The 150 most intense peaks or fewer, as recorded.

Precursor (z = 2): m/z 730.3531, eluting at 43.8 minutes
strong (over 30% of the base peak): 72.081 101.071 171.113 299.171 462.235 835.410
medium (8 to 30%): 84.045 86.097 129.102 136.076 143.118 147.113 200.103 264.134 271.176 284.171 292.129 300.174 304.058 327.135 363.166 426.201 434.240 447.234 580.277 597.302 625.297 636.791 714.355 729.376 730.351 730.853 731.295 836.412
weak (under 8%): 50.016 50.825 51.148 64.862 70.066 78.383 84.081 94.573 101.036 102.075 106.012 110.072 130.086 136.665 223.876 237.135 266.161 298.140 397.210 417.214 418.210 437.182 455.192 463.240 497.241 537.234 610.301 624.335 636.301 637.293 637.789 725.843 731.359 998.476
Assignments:
imm(P) 70.066
imm(V) 72.081
imm(Q-17) 84.045
imm(K-17) 84.081
imm(Q) 101.071
imm(Q) iso1 102.075
imm(H) 110.072
y1-18 129.102
y1-17 130.086
imm(Y) 136.076
a2 143.118
y1 147.113
b2 171.113
internal AQ 200.103
internal QY-28 264.134
y2-18 266.161
a3 271.176
y2 284.171
internal QY 292.129
b3 299.171
b3 iso1 300.174
internal YY 327.135
internal AQY 363.166
y6^2 418.210
a4 434.240
y3 447.234
internal QYY 455.192
b4 462.235
b4 iso1 463.240
a5 597.302
y4 610.301
b5 625.297
y9-17^2 636.791
y9-17^2 iso1 637.293
y9-17^2 iso2 637.789
parent^2 730.351
parent^2 iso1 730.853
parent^2 iso2 731.359
y6 835.410
y6 iso1 836.412
y7 998.476
Sequence: VAQYYPQYYHK
How sure: very strong, 99%
Not ruled out: nothing close
Elemental formula: C71H94N16O18
Mass error: -1.1 ppm
Matched intensity: 80%
Backbone bonds with an ion: 8 of 10
Protein match: Sec14 cytosolic factor (CNAG_03153, J9VUW7)
Protein positions: 104-114
Measured neutral mass: 1458.692 Da

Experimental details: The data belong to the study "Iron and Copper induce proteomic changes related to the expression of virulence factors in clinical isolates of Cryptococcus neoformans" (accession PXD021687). Sample species: Cryptococcus neoformans VNI. Experimental condition: strain: clinical isolate 2807 (VNI); material: cytoplasmic protein extract of yeast cells; medium: minimal medium. Cleaved with trypsin. Recorded on Q Exactive HF.